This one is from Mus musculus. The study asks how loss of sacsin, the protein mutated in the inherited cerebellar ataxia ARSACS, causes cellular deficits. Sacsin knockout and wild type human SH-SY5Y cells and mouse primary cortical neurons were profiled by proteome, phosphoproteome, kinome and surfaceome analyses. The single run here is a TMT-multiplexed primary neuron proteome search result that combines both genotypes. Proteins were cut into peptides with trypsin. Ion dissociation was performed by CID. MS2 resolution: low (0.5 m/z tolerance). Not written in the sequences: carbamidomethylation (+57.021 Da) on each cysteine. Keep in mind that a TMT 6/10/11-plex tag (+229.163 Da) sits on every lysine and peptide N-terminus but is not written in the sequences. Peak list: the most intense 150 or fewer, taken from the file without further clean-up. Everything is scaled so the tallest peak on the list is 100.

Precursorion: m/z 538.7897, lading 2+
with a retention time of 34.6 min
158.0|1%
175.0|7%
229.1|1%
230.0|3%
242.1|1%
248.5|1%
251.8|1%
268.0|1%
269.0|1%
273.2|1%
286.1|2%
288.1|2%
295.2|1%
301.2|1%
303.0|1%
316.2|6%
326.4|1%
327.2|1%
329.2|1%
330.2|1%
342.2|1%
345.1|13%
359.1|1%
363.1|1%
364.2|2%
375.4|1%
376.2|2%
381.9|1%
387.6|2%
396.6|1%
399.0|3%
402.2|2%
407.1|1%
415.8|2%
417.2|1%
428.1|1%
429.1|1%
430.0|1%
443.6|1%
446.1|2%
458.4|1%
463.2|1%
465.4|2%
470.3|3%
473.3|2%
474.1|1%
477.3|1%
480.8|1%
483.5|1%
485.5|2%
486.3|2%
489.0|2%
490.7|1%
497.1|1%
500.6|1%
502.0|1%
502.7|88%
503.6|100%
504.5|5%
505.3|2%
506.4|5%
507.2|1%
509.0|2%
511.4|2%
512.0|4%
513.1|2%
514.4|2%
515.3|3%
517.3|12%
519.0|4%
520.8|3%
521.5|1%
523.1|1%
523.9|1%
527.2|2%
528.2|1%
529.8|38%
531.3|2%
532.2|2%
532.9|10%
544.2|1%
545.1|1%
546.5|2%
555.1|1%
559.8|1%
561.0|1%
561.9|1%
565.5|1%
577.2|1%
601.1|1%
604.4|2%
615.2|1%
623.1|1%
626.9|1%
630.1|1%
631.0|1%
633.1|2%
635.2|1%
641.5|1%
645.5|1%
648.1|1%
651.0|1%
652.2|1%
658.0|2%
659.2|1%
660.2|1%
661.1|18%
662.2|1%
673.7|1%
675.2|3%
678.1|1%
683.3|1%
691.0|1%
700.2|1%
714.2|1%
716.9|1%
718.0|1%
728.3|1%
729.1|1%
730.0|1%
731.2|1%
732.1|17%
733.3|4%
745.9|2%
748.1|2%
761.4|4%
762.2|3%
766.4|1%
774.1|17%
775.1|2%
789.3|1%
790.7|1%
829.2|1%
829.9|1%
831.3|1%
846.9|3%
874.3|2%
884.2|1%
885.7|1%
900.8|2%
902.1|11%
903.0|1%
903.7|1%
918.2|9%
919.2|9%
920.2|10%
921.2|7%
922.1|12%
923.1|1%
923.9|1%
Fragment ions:
y1+ +R: 175.0
y6+: 675.2
y7+ +G: 732.1
b1+ +D: 345.1
b5+: 661.1
b6+ +I: 774.1
b7+ +Q: 902.1
y3-NH3+: 399.0
b4-H2O+: 512.0
p-H2O++: 529.8
b5+ iso1: 662.2
y7+ iso1: 733.3
b6+ iso1: 775.1
b7+ iso1: 903.0
Suggested sequence: DGAGMIQR, very strong
Molecular formula: C41[13C]4H78N13[15N]O14S
Monoisotopic mass: 1075.5647 Da
Precursor mass error: +0.1 ppm
Matched intensity: 24%
Cleavages seen: 5 of 7
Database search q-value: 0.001
Source protein: SH2B adapter protein 1 (Sh2b1, Q91ZM2)
Location: 242-249